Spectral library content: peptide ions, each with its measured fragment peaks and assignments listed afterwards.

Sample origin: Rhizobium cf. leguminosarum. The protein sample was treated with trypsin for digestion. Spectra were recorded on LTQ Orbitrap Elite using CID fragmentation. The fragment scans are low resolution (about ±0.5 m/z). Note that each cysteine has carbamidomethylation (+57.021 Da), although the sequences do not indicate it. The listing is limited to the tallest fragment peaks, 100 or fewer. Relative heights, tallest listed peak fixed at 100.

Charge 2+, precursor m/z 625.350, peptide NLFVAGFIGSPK
<peaks>
m/z 199.85 (16),
m/z 227.85 (18),
m/z 243.97 (8),
m/z 245.90 (6),
m/z 316.03 (4),
m/z 331.02 (52) "y3",
m/z 358.08 (4) "b3-17",
m/z 359.04 (8),
m/z 360.94 (5),
m/z 370.09 (9) "y4-18",
m/z 375.03 (80) "b3",
m/z 376.09 (7) "b3 iso1",
m/z 388.03 (14) "y4",
m/z 429.19 (4),
m/z 446.24 (5) "a4",
m/z 474.18 (35) "b4",
m/z 475.09 (6) "b4 iso1",
m/z 501.21 (12) "y5",
m/z 503.10 (6),
m/z 508.97 (4),
m/z 511.68 (12) "y10^2+",
m/z 512.26 (8),
m/z 517.91 (4),
m/z 528.10 (13) "b5-17",
m/z 532.63 (5),
m/z 533.88 (5),
m/z 534.37 (17),
m/z 545.21 (35) "b5",
m/z 548.29 (5),
m/z 553.35 (4),
m/z 564.10 (5),
m/z 568.31 (10) "y11^2+",
m/z 568.67 (5),
m/z 575.51 (4),
m/z 585.20 (6) "b6-17",
m/z 588.26 (4),
m/z 594.13 (5),
m/z 596.22 (5),
m/z 602.25 (7) "b6",
m/z 603.56 (4),
m/z 604.13 (6),
m/z 607.18 (9),
m/z 607.88 (8),
m/z 608.19 (11),
m/z 612.86 (9),
m/z 613.31 (9),
m/z 614.27 (6),
m/z 615.70 (11),
m/z 616.32 (34) "precursor-18^2+",
m/z 616.84 (13),
m/z 617.28 (4),
m/z 648.35 (16) "y6",
m/z 677.26 (5),
m/z 687.41 (8),
m/z 695.69 (4),
m/z 705.35 (73) "y7",
m/z 706.34 (16) "y7 iso1",
m/z 715.33 (7),
m/z 715.79 (8),
m/z 716.62 (4),
m/z 732.37 (5) "b7-17",
m/z 740.36 (5),
m/z 740.97 (5),
m/z 749.29 (6) "b7",
m/z 750.34 (5),
m/z 758.39 (6) "y8-18",
m/z 765.29 (5),
m/z 771.84 (7),
m/z 776.36 (93) "y8",
m/z 777.30 (23) "y8 iso1",
m/z 779.88 (5),
m/z 780.23 (6),
m/z 798.24 (5),
m/z 800.87 (30),
m/z 801.44 (12),
m/z 821.35 (5),
m/z 823.29 (4),
m/z 824.43 (4),
m/z 829.40 (23),
m/z 829.87 (20),
m/z 830.29 (7),
m/z 845.36 (11) "b8-17",
m/z 857.59 (4),
m/z 862.39 (16) "b8",
m/z 863.36 (4) "b8 iso1",
m/z 863.73 (5),
m/z 875.44 (83) "y9",
m/z 876.44 (22) "y9 iso1",
m/z 892.36 (31),
m/z 901.39 (7) "b9-18",
m/z 902.46 (17) "b9-17",
m/z 919.46 (68) "b9",
m/z 920.45 (22) "b9 iso1",
m/z 989.47 (4) "b10-17",
m/z 1005.56 (5) "y10-17",
m/z 1006.54 (13) "b10",
m/z 1007.33 (5),
m/z 1022.53 (100) "y10",
m/z 1023.54 (32) "y10 iso1",
m/z 1104.37 (4)
</peaks>
Estimated confidence: firm